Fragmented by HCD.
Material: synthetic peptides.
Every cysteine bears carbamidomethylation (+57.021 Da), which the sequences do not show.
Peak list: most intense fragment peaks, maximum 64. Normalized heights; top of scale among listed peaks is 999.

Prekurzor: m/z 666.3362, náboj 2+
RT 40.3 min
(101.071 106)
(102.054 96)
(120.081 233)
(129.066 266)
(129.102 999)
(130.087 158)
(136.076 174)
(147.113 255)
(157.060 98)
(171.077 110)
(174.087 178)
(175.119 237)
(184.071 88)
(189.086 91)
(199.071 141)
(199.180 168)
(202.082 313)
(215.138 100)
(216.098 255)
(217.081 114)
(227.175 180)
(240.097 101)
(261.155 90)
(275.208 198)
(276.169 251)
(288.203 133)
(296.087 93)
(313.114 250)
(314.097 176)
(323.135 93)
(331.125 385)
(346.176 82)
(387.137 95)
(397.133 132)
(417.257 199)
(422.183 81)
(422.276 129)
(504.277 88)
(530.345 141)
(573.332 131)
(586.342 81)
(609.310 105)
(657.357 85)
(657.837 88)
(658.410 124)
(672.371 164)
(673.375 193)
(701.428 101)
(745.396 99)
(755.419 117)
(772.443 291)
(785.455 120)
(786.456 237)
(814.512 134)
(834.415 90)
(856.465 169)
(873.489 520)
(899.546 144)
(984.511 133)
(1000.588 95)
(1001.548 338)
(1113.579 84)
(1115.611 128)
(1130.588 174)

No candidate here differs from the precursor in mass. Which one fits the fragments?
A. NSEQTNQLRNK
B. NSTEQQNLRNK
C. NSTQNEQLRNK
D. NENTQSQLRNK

The answer is A. How many b and y ions does each candidate match? 11 for A, 8 for B, 8 for C and 7 for D.

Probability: 99%
Fragment matches:
147.113 → y1
261.155 → y2
417.257 → y3
530.345 → y4
772.443 → y6
873.489 → y7
1001.548 → y8
1130.588 → y9
609.310 → y10++
202.082 → b2
331.125 → b3
129.102 → y1-H2O
130.087 → y1-NH3
755.419 → y6-NH3
856.465 → y7-NH3
184.071 → b2-H2O
313.114 → b3-H2O
314.097 → b3-NH3
174.087 → a2
101.071 → imm(Q)
102.054 → imm(E)